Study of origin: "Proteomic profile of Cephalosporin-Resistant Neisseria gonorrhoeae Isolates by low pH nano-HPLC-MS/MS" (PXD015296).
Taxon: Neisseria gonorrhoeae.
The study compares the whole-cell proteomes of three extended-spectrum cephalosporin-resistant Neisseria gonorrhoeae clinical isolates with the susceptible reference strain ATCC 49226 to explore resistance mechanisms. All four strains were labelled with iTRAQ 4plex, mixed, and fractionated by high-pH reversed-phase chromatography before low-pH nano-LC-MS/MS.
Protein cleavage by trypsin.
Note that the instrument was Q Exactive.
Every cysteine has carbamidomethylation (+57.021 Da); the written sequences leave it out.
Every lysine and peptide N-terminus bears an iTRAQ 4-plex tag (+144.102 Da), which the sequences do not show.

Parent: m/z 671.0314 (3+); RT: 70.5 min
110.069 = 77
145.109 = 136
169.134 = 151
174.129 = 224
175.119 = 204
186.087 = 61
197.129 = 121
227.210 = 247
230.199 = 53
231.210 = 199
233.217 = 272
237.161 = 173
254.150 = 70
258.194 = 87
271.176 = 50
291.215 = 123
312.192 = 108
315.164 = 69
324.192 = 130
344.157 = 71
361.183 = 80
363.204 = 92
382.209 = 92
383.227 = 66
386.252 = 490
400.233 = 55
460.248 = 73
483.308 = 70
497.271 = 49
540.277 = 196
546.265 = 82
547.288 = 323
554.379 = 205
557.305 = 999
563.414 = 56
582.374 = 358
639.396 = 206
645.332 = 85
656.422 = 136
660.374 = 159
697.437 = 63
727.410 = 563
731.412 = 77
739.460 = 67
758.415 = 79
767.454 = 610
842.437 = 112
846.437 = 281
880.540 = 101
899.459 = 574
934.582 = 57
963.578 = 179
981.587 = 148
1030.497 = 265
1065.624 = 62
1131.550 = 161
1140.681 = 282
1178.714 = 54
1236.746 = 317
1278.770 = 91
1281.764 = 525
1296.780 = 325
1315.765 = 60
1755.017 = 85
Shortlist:
- IQPVGQLTMGDGIPVGER	99%
Modifications: only the fixed ones | Monoisotopic mass: 2010.0690 Da | Precursor error: +1.7 ppm | Bond coverage: 15 of 17
Fragment ions:
ion	m/z
y1	175.119
y3	361.183
y4	460.248
y5	557.305
y7	727.410
y8	842.437
y9	899.459
y10	1030.497
y11	1131.550
b1	258.194
b2	386.252
b3	483.308
b4	582.374
b5	639.396
b6	767.454
b7	880.540
b8	981.587
y3-NH3	344.157
y5-NH3	540.277
b8-H2O	963.578
a1	230.199
a4	554.379
a6	739.460
internal-PV-CO	169.134
internal-GQ	186.087
internal-PV	197.129
internal-PVG	254.150
internal-QPVG	382.209
tag ion	145.109
Further peaks fit a co-eluting peptide: LPTQLHLMEEIKK [z=3] - y1 291.215, y2 563.414, b5 697.437, y5 934.582, y6 1065.624, y7 1178.714, y8 1315.765, y12 1755.017